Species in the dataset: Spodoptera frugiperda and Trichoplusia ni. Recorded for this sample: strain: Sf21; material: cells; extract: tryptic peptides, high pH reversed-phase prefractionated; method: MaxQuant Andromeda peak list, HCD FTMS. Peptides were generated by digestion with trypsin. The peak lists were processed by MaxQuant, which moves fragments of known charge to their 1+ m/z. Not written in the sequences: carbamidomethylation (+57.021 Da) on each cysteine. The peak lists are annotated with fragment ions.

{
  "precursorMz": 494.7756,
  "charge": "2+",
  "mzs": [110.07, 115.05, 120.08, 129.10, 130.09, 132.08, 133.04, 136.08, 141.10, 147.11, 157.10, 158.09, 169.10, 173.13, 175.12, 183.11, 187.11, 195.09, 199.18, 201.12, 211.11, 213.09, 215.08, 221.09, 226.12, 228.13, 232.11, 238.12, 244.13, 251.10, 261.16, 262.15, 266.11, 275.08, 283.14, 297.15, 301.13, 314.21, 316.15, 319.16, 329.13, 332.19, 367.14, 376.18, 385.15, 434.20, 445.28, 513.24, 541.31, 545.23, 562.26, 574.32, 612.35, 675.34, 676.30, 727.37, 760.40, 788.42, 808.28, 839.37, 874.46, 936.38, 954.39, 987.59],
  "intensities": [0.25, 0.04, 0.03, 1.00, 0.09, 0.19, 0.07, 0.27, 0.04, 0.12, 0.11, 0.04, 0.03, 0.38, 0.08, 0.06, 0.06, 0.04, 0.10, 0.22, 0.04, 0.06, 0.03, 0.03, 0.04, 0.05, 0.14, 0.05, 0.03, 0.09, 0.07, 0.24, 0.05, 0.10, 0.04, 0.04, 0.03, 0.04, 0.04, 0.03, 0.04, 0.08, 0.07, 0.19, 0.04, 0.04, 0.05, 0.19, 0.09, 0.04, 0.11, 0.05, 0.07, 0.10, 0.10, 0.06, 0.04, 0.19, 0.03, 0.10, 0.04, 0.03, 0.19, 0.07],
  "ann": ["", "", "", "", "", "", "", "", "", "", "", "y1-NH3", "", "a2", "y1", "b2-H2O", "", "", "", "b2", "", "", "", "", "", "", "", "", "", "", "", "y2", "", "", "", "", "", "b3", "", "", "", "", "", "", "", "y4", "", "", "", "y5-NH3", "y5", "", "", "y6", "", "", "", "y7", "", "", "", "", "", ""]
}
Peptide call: TVIIQGDSR, probability 0.99
Molecular formula: C41H73N13O15
Cleavages seen: 6 of 8
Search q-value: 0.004
Measured neutral mass: 987.537 Da
Residues whose order the peaks leave open: T1-V2, G6-D7